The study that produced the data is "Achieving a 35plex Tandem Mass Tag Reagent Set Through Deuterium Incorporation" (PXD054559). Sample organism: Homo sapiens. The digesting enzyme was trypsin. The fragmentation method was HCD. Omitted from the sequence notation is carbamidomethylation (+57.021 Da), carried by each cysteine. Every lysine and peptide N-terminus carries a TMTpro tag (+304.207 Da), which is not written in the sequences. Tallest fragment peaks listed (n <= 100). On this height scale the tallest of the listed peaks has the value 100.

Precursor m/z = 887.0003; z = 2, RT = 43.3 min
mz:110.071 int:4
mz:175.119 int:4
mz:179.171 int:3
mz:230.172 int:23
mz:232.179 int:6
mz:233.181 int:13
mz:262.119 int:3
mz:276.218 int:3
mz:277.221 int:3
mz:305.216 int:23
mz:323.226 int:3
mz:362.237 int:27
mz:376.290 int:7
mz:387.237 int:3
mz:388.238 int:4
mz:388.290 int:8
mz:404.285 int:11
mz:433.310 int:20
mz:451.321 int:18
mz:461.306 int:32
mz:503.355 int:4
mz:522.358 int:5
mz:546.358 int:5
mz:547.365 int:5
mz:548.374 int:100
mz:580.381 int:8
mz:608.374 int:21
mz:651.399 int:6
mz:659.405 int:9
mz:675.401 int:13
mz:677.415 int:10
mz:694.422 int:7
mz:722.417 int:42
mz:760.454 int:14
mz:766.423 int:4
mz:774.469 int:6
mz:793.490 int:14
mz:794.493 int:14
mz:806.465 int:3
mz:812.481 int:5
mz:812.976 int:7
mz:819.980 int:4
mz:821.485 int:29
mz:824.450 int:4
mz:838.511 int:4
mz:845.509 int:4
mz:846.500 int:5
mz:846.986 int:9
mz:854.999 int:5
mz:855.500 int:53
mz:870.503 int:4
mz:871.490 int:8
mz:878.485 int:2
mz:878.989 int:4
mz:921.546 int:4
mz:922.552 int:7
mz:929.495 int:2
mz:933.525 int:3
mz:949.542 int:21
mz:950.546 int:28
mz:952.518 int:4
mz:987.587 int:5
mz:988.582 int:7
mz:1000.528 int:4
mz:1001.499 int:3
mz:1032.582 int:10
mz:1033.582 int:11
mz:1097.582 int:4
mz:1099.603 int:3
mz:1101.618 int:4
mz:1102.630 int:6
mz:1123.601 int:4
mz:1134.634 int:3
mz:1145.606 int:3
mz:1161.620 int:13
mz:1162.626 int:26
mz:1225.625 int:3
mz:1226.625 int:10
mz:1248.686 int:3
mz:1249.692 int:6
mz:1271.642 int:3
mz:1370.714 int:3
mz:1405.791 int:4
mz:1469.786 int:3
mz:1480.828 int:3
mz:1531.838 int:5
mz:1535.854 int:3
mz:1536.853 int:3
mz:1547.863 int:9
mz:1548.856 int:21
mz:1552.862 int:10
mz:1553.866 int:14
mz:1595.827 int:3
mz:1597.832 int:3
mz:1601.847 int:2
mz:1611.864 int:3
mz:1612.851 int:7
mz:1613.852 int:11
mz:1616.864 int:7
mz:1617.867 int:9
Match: GVFNVQM[Oxidation]EPK - 0.99
Monoisotopic mass: 1771.9788 Da
Mass error: +4.1 ppm
Share of listed intensity explained: 48%
Bonds covered: 9 of 9
Taxon: Homo sapiens
Measured neutral mass: 1771.986 Da
Stretches of unproven order: none
Peak assignments: y1 (451.32), y2 (548.37), y3 (677.42), y4 (824.45), y5 (952.52), b1 (362.24), b2 (461.31), b3 (608.37), b4 (722.42), b5 (821.49), b6 (949.54), b8 (1225.63), y3-H2O (659.41), y4-CH4SO (760.45), y6-CH4SO (987.59), y7-CH4SO (1101.62), y8-CH4SO (1248.69), b7-CH4SO (1032.58), b8-CH4SO (1161.62), a2 (433.31), a3 (580.38), a4 (694.42), a5 (793.49), a6 (921.55), precursor-CH4SO++ (855.00), precursor-NH3++ (878.49), whole tag (305.22), precursor-NH3++ iso1 (878.99), b7-CH4SO iso1 (1033.58)